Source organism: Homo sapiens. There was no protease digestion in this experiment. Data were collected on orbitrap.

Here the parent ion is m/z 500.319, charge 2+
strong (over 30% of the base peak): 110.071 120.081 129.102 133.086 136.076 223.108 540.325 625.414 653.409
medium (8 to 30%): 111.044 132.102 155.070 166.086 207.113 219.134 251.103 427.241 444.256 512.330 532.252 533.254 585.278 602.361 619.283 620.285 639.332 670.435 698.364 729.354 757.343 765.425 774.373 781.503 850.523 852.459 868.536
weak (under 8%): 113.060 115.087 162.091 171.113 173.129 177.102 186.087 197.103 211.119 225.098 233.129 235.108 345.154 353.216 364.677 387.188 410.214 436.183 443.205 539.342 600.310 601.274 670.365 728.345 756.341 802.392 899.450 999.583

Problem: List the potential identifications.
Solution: ARAQLLKSL (confidence 0.99)

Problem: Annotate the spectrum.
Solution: 653.409 is b6; 625.414 is a6; 540.325 is b5; 512.330 is a5; 868.536 is b8; 781.503 is b7; 427.241 is b4; 132.102 is y1; 219.134 is y2; 850.523 is b8-H2O; 211.119 is b2-NH3; 410.214 is b4-NH3

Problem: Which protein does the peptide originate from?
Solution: Myosin-14 (MYH14, Q7Z406), residues 1122 to 1130.